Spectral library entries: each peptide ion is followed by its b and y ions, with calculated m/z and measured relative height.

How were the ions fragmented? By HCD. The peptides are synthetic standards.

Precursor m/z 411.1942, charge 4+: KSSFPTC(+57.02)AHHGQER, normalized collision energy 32
994.427 [6.8%] <y8>
834.397 [8.1%] <y7>
763.359 [16.6%] <y6>
626.300 [100.0%] <y5>
596.767 [23.5%] <y10^2>
548.241 [56.1%] <y9^2>
547.287 [6.4%] <b5>
497.717 [61.0%] <y8^2>
489.242 [90.1%] <y4>
450.235 [58.4%] <b4>
432.220 [20.1%] <y3>
417.702 [20.8%] <y7^2>
398.181 [22.6%] <y10^3>
382.183 [33.7%] <y6^2>
313.654 [37.0%] <y5^2>
304.162 [5.1%] <y2>
303.166 [5.4%] <b3>
216.134 [24.3%] <b2>
175.119 [50.4%] <y1>

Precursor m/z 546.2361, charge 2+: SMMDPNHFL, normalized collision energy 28
873.392 [84.0%] <y7>
742.352 [51.5%] <y6>
627.325 [100.0%] <y5>
530.272 [5.0%] <y4>
465.147 [6.6%] <b4>
437.200 [9.5%] <y7^2>
416.229 [22.5%] <y3>
314.166 [7.6%] <y5^2>
219.080 [66.0%] <b2>
132.102 [31.6%] <y1>

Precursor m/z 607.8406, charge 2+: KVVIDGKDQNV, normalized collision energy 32
1097.595 [1.5%] <b10>
1086.579 [25.2%] <y10>
987.511 [100.0%] <y9>
983.552 [10.9%] <b9>
888.442 [73.8%] <y8>
855.493 [9.1%] <b8>
775.358 [75.4%] <y7>
740.466 [6.4%] <b7>
660.331 [54.7%] <y6>
612.372 [8.0%] <b6>
603.310 [9.7%] <y5>
555.350 [28.6%] <b5>
549.301 [17.9%] <b10^2>
494.259 [1.0%] <y9^2>
492.280 [12.9%] <b9^2>
475.215 [4.1%] <y4>
444.725 [2.1%] <y8^2>
440.323 [41.9%] <b4>
428.250 [6.0%] <b8^2>
360.188 [8.9%] <y3>
327.239 [85.6%] <b3>
302.158 [1.5%] <y5^2>
232.129 [27.3%] <y2>
228.171 [72.3%] <b2>
118.086 [5.2%] <y1>

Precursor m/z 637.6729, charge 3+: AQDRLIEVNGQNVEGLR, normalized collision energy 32
1224.633 [1.9%] <b11>
1214.612 [2.0%] <y11>
1096.575 [10.6%] <b10>
1085.570 [6.0%] <y10>
1039.553 [17.0%] <b9>
986.501 [32.6%] <y9>
925.510 [36.0%] <b8>
872.458 [40.6%] <y8>
856.458 [10.8%] <y15^2>
826.442 [100.0%] <b7>
815.437 [15.9%] <y7>
719.376 [2.1%] <b13^2>
697.399 [39.2%] <b6>
687.378 [65.2%] <y6>
584.315 [15.2%] <b5>
573.336 [34.5%] <y5>
548.791 [6.9%] <b10^2>
520.280 [2.2%] <b9^2>
474.267 [56.7%] <y4>
471.231 [8.3%] <b4>
463.259 [2.4%] <b8^2>
413.725 [9.5%] <b7^2>
349.203 [2.7%] <b6^2>
345.224 [38.1%] <y3>
288.203 [1.9%] <y2>
200.103 [6.0%] <b2>
175.119 [18.1%] <y1>

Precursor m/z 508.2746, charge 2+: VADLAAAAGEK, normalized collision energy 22
916.473 [12.0%] <y10>
869.436 [0.5%] <b10>
845.436 [51.4%] <y9>
740.394 [0.3%] <b9>
730.409 [12.3%] <y8>
683.372 [1.1%] <b8>
617.325 [46.4%] <y7>
612.335 [1.9%] <b7>
546.288 [35.9%] <y6>
541.298 [4.1%] <b6>
475.251 [14.0%] <y5>
470.261 [16.2%] <b5>
458.740 [2.7%] <y10^2>
423.222 [4.5%] <y9^2>
404.214 [8.9%] <y4>
399.224 [22.9%] <b4>
365.708 [1.8%] <y8^2>
333.177 [8.1%] <y3>
309.166 [0.2%] <y7^2>
286.140 [72.3%] <b3>
276.155 [1.3%] <y2>
171.113 [100.0%] <b2>
147.113 [3.9%] <y1>

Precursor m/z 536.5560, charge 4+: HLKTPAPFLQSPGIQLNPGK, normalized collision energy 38
1220.679 [1.8%] <b11>
1133.647 [3.1%] <b10>
1010.563 [1.6%] <y10>
1005.588 [4.4%] <b9>
923.531 [7.8%] <y9>
892.504 [3.5%] <b8>
826.478 [10.5%] <y8>
769.457 [4.1%] <y7>
748.417 [1.6%] <y14^2>
745.436 [1.4%] <b7>
744.422 [1.3%] <b14^2>
687.880 [7.8%] <b13^2>
659.369 [2.1%] <b12^2>
656.373 [24.5%] <y6>
648.383 [12.2%] <b6>
610.843 [13.3%] <b11^2>
567.327 [13.8%] <b10^2>
528.314 [21.9%] <y5>
503.298 [20.5%] <b9^2>
480.293 [5.0%] <b4>
462.269 [12.7%] <y9^2>
446.756 [22.6%] <b8^2>
415.230 [24.7%] <y4>
385.232 [1.1%] <y7^2>
379.245 [2.0%] <b3>
373.221 [6.7%] <b7^2>
328.690 [1.5%] <y6^2>
324.695 [5.3%] <b6^2>
301.187 [100.0%] <y3>
289.176 [2.0%] <b5^2>
251.150 [23.4%] <b2>
204.134 [16.4%] <y2>
147.113 [15.1%] <y1>
127.087 [7.4%] <b3^3>

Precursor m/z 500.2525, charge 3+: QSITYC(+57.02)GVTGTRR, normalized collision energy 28
685.846 [20.5%] <y12^2>
642.330 [38.8%] <y11^2>
590.337 [1.7%] <y5>
585.788 [100.0%] <y10^2>
535.264 [61.0%] <y9^2>
453.732 [42.7%] <y8^2>
432.268 [0.6%] <y3>
373.717 [9.5%] <y7^2>
345.206 [0.8%] <y6^2>
329.182 [0.9%] <b3>
295.672 [1.2%] <y5^2>
216.098 [3.4%] <b2>
175.119 [4.8%] <y1>

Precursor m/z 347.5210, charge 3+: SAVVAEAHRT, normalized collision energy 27
783.411 [21.4%] <y7>
684.342 [100.0%] <y6>
613.305 [44.8%] <y5>
484.263 [35.4%] <y4>
441.743 [10.2%] <y8^2>
413.226 [17.9%] <y3>
392.209 [32.2%] <y7^2>
342.675 [41.3%] <y6^2>
307.156 [9.2%] <y5^2>
276.167 [6.1%] <y2>
258.145 [2.7%] <b3>
242.635 [5.7%] <y4^2>
207.116 [4.6%] <y3^2>
159.076 [28.2%] <b2>
120.066 [1.5%] <y1>

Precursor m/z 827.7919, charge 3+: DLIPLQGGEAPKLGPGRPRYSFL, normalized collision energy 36
1070.587 [100.0%] <y20^2>
1022.060 [22.2%] <y19^2>
965.518 [68.5%] <y18^2>
923.483 [12.0%] <b9>
901.489 [84.5%] <y17^2>
872.978 [16.1%] <y16^2>
844.468 [5.7%] <y15^2>
782.420 [12.0%] <y6>
779.946 [27.7%] <y14^2>
744.428 [21.6%] <y13^2>
575.312 [4.7%] <y10^2>
439.255 [3.2%] <b4>
342.202 [6.8%] <b3>
229.118 [56.6%] <b2>
132.102 [6.1%] <y1>

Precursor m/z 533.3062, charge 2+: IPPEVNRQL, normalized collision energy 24
952.521 [1.9%] <y8>
855.468 [50.7%] <y7>
806.452 [0.3%] <b7>
758.416 [1.1%] <y6>
650.351 [0.1%] <b6>
629.373 [1.5%] <y5>
536.308 [0.6%] <b5>
530.305 [1.0%] <y4>
476.764 [100.0%] <y8^2>
467.759 [1.1%] <b8^2>
437.239 [0.7%] <b4>
428.238 [11.4%] <y7^2>
416.262 [0.1%] <y3>
308.197 [0.3%] <b3>
260.160 [0.2%] <y2>
211.144 [17.8%] <b2>
132.102 [0.1%] <y1>

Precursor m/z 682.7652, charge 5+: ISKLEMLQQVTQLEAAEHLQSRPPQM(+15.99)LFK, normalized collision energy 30
1170.655 [8.2%] <b10>
1120.578 [14.8%] <y19^2>
1071.587 [26.0%] <b9>
1070.565 [11.2%] <y27^3>
1006.025 [56.4%] <y17^2>
949.483 [60.7%] <y16^2>
943.528 [26.3%] <b8>
884.962 [50.5%] <y15^2>
876.465 [22.7%] <y7>
849.443 [38.1%] <y14^2>
823.097 [13.7%] <y21^3>
815.470 [41.8%] <b7>
813.925 [26.4%] <y13^2>
780.411 [37.5%] <y20^3>
764.407 [21.3%] <b20^3>
749.403 [28.7%] <y12^2>
747.388 [100.0%] <y19^3>
713.705 [19.5%] <y18^3>
702.385 [65.4%] <b6>
700.384 [9.9%] <b12^2>
684.026 [11.1%] <b18^3>
680.874 [16.4%] <y11^2>
671.019 [76.4%] <y17^3>
636.355 [12.7%] <b11^2>
633.324 [50.9%] <y16^3>
624.332 [18.2%] <y10^2>
590.310 [34.5%] <y15^3>
585.831 [7.6%] <b10^2>
571.345 [31.3%] <b5>
566.631 [7.3%] <y14^3>
560.303 [6.8%] <y9^2>
554.301 [5.2%] <y4>
536.297 [36.2%] <b9^2>
499.938 [5.3%] <y12^3>
472.268 [34.0%] <b8^2>
442.302 [10.3%] <b4>
408.238 [10.2%] <b7^2>
351.696 [7.5%] <b6^2>
329.218 [10.2%] <b3>
294.181 [13.2%] <y2>
204.136 [3.9%] <y3^2>
201.123 [41.9%] <b2>
147.113 [24.9%] <y1>